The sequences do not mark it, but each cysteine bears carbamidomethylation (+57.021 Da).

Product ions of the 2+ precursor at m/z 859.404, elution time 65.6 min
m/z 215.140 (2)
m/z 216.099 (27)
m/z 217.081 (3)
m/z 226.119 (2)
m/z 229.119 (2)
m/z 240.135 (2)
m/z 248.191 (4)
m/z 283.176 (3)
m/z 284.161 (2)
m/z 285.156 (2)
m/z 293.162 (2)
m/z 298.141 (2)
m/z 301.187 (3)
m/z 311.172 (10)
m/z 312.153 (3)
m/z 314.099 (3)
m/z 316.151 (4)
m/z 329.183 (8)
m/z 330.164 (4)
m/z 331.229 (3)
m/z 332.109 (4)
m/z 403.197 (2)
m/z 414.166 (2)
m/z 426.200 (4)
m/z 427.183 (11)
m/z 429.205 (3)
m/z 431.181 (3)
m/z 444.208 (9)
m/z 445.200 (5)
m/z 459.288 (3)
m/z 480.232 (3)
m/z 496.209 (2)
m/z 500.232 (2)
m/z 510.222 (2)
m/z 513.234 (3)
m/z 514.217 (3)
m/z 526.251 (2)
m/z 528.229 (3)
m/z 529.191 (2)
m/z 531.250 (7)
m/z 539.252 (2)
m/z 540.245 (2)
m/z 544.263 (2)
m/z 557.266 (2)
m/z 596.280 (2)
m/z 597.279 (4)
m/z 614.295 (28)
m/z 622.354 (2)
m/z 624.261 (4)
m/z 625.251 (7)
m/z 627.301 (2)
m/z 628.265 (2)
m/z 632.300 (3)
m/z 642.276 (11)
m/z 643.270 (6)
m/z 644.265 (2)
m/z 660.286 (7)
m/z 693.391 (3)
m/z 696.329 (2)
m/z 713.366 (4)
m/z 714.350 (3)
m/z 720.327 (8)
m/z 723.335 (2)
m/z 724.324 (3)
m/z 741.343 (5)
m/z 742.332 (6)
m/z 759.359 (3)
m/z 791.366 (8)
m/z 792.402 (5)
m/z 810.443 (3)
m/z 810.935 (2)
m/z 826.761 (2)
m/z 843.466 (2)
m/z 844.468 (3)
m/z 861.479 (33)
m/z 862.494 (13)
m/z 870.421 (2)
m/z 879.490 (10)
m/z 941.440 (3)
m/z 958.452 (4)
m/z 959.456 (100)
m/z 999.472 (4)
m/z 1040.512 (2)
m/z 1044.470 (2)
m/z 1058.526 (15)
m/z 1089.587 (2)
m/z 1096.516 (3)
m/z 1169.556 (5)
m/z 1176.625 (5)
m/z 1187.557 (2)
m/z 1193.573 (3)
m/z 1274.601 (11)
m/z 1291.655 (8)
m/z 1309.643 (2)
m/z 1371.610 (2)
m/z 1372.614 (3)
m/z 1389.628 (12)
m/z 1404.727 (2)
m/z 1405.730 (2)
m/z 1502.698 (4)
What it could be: {"NTLDSEVPAAYQT(+79.97)PK(+4.03)": "99%"}
Mods: phosphorylation on T13 and a SILAC label on K15 | Chemical formula: C71H109[2H]4N18O29P | Explained intensity: 70% | Backbone bonds with an ion: 11 of 14 | Source protein: Treslin (TICRR, Q7Z2Z1) | Location: 1093-1107 | Protein's organism: Homo sapiens | Residues whose order the peaks leave open: N1-T2, P8-A9, P14-K15
Assigned peaks:
248.191  y_2
429.205  y_3
557.266  y_4
720.327  y_5
791.366  y_6
959.456  y_8
480.232  y_8^2
1058.526  y_9
1187.557  y_10
1274.601  y_11
1389.628  y_12
1502.698  y_13
216.099  b_2
329.183  b_3
444.208  b_4
660.286  b_6
759.359  b_7
331.229  y_3-H3PO4
459.288  y_4-H3PO4
539.252  y_4-H2O
622.354  y_5-H3PO4
693.391  y_6-H3PO4
861.479  y_8-H3PO4
941.440  y_8-H2O
1040.512  y_9-H2O
1089.587  y_10-H3PO4
1169.556  y_10-H2O
1176.625  y_11-H3PO4
1291.655  y_12-H3PO4
1371.610  y_12-H2O
1404.727  y_13-H3PO4
311.172  b_3-H2O
312.153  b_3-NH3
426.200  b_4-H2O
427.183  b_4-NH3
513.234  b_5-H2O
514.217  b_5-NH3
642.276  b_6-H2O
741.343  b_7-H2O
742.332  b_7-NH3
301.187  a_3
215.140  internal TL
217.081  internal SE
229.119  internal LD
240.135  internal PAA
298.141  internal LDS-H2O
314.099  internal DSE-H2O
316.151  internal LDS
330.164  internal TLD
332.109  internal DSE
403.197  internal PAAY
431.181  internal DSEV
1372.614  y_12-H2O M+1
1405.730  y_13-H3PO4 M+1

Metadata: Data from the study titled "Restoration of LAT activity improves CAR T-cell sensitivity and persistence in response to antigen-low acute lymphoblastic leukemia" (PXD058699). Sample source (organism): Homo sapiens. Sample conditions: strain: Jurkat (CD22BBz CAR clone) co-incubated with NALM6; material: cells; time: 15 min co-incubation; extract: phosphopeptides (TiO2 and Fe-NTA enrichment); fraction: high pH fraction 11. The peptides result from digestion with trypsin. The measurements used Q Exactive HF-X as the mass spectrometer and HCD for fragmentation.